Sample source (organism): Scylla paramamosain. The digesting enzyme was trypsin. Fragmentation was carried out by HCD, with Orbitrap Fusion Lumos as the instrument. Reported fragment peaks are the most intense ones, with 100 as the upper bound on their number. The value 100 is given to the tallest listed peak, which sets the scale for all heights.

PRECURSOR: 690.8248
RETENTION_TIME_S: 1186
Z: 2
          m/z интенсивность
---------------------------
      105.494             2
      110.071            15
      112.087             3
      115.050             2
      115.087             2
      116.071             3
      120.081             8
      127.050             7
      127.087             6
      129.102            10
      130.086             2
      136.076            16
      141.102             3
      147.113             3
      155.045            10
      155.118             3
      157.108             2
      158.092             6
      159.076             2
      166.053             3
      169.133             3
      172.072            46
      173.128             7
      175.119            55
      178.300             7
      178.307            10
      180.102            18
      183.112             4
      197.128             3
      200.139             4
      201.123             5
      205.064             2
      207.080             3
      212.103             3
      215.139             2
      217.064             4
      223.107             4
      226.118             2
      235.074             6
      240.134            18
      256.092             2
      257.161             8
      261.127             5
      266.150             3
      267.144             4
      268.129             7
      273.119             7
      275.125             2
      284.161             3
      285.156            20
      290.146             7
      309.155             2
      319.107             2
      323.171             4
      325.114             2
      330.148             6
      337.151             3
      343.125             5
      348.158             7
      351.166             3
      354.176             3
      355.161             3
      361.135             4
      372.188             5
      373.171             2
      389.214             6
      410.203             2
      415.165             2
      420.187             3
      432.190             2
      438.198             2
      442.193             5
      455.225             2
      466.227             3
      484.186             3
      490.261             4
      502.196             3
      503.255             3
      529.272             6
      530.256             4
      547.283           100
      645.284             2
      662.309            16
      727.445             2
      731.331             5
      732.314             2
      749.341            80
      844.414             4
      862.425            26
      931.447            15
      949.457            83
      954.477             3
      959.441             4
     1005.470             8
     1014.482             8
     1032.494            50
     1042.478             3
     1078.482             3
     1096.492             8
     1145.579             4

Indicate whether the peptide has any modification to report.
Yes, it carries oxidation on M4.

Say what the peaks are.
mz,ion
112.087,immonium R-NH3
155.045,b2-NH3
157.108,y1-H2O
158.092,y1-NH3
159.076,GT internal
172.072,b2
173.128,SI-CO internal
175.119,y1
183.112,SI-H2O internal
201.123,SI internal
207.080,M(ox)S-CO internal
217.064,M(ox)S-H2O internal
235.074,M(ox)S internal
257.161,a3
261.127,IM(ox) internal
267.144,b3-H2O
268.129,b3-NH3
273.119,y2-NH3
285.156,b3
290.146,y2
330.148,IM(ox)S-H2O internal
348.158,IM(ox)S internal
361.135,SDGT internal
372.188,y3-NH3
373.171,ISDG internal
389.214,y3
415.165,b4-NH3
432.190,b4
455.225,b5-CH4SO
466.227,y9-H2O++
490.261,y4
502.196,b5-NH3
529.272,y5-H2O
530.256,y5-NH3
547.283,y5
645.284,y6-NH3
662.309,y6
731.331,y7-H2O
732.314,y7-NH3
749.341,y7
844.414,y8-H2O
862.425,y8
931.447,y9-H2O
949.457,y9
1032.494,y10-CH4SO
1078.482,y10-H2O
1096.492,y10
1145.579,y11-CH4SO

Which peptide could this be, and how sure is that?
GNIM(ox)SISDGTVDR
Probability correct: 0.99

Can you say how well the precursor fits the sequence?
The computed m/z is 690.8248; the error is therefore 0.0 ppm.

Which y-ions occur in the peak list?
y1, y2, y3, y4, y5, y6, y7, y8, y9 and y10.